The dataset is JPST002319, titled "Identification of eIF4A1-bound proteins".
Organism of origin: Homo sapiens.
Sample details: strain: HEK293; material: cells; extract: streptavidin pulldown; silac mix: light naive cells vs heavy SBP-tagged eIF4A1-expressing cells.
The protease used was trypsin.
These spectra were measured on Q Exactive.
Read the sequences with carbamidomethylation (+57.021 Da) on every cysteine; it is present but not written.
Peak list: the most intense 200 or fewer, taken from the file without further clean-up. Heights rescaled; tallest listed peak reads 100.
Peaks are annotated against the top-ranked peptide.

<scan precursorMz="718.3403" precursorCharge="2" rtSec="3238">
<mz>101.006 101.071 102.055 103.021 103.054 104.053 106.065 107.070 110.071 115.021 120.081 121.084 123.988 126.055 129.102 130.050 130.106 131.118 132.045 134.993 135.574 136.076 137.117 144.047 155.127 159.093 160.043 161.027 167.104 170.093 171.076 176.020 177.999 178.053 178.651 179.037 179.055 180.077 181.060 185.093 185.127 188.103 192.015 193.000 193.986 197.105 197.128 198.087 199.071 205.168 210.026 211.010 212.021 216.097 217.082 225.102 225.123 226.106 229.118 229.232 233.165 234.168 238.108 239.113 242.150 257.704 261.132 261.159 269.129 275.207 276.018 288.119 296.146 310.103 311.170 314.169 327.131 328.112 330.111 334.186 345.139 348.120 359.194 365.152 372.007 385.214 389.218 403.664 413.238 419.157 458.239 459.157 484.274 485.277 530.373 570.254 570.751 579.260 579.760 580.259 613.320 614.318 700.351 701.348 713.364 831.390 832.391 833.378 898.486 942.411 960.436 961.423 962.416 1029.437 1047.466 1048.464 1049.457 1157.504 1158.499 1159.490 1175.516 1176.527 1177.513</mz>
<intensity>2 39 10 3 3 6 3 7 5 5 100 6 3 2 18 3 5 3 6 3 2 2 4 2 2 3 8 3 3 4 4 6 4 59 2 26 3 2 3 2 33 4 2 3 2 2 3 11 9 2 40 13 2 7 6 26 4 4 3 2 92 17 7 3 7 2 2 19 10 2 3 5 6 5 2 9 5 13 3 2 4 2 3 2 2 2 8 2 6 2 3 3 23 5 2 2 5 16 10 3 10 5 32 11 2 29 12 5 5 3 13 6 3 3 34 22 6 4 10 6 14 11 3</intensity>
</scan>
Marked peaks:
- 120.081: Imm-F
- 233.165: a2
- 101.071: Imm-Q
- 1047.466: y9
- 185.127: y1
- 700.351: y6
- 831.390: y7
- 484.274: y4
- 1048.464: y9 M+1
- 261.159: b2
- 234.168: a2 M+1
- 579.260: y10-H2O²⁺
- 1175.516: y10
- 960.436: y8
- 832.391: y7 M+1
- 198.087: QS-H2O internal
- 1176.527: y10 M+1
- 701.348: y6 M+1
- 1158.499: y10-NH3
- 613.320: y5
- 579.760: y10-H2O²⁺ M+1
- 102.055: Imm-E
- 199.071: SE-H2O internal
- 314.169: y2
- 389.218: b3
- 216.097: QS internal
- 242.150: IQ internal
- 413.238: y3
- 217.082: SE internal
- 121.084: Imm-F M+1
- 104.053: Imm-M
- 614.318: y5 M+1
- 485.277: y4 M+1
- 327.131: QSE-H2O internal
- 288.119: SEA internal
- 188.103: QS-CO internal
- 1157.504: y10-H2O
- 345.139: QSE internal
- 458.239: b4-H2O
- 580.259: y10-H2O²⁺ M+2
- 330.111: SEM-H2O internal
- 229.118: VE internal
- 419.157: MSEA internal
- 348.120: SEM internal
First choice: FIQSEMSEAVER[Label:13C(6)15N(4)] [firm, 99%]
Molecular formula: C54[13C]6H96N12[15N]4O22S
Monoisotopic mass: 1434.6688 Da
Precursor mass error: -2.0 ppm
Intensity explained: 61%
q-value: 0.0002
From protein: Protein PRRC2B (PRRC2B, Q5JSZ5)
Organism: Homo sapiens
Order taken from the database: F1-I2